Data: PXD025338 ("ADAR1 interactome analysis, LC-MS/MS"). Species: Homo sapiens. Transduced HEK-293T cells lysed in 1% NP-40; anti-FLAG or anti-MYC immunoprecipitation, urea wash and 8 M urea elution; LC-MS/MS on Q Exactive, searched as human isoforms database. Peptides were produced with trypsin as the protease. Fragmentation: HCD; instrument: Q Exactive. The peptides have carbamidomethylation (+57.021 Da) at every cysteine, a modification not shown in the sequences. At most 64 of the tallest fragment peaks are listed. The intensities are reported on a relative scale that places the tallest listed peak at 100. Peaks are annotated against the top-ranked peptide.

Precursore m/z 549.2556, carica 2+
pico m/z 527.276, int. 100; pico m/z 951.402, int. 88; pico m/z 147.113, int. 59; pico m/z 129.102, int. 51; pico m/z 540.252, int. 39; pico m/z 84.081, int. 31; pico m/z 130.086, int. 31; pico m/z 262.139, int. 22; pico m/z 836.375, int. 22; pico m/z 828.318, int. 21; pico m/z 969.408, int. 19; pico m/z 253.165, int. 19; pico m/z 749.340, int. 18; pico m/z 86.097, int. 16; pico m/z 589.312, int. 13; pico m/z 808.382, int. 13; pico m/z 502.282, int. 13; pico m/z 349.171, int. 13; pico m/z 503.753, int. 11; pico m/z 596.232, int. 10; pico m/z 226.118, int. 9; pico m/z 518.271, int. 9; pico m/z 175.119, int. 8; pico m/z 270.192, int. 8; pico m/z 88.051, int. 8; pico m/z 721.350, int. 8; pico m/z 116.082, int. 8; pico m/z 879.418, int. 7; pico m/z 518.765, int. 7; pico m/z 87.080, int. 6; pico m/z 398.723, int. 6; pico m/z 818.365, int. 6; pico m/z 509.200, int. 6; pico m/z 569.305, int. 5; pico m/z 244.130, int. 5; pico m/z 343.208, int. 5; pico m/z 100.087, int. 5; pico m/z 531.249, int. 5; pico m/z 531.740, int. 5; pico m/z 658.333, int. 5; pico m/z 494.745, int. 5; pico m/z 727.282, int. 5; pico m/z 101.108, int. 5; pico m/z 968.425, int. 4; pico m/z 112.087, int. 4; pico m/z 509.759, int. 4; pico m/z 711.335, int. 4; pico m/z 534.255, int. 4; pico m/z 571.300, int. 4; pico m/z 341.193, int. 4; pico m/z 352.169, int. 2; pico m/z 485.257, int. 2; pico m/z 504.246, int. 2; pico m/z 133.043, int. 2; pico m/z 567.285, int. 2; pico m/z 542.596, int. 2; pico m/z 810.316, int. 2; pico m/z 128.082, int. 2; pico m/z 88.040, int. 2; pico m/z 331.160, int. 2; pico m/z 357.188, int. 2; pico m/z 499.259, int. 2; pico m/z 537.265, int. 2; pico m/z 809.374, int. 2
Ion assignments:
147.113,y1
262.139,y2
349.171,y3
509.200,y4
596.232,y5
828.318,y7
270.192,b2
502.282,b4
589.312,b5
749.340,b6
836.375,b7
951.402,b8
129.102,y1-H2O
130.086,y1-NH3
244.130,y2-H2O
331.160,y3-H2O
810.316,y7-H2O
253.165,b2-NH3
485.257,b4-NH3
571.300,b5-H2O
818.365,b7-H2O
721.350,a6
808.382,a7
540.252,prec-H2O^2+
84.081,immonium K-NH3
86.097,immonium L/I
88.040,immonium D
101.108,immonium K
112.087,immonium R-NH3
133.043,immonium C(cam)
Top candidate: LRTMSCSDK
Match confidence: 0.99
Chemical formula: C42H76N14O16S2
Explained intensity: 66%
Cleavages seen: 6 of 8
Measured neutral mass: 1096.497 Da
Order not fixed by the main ion series: L1-R2, T3-M4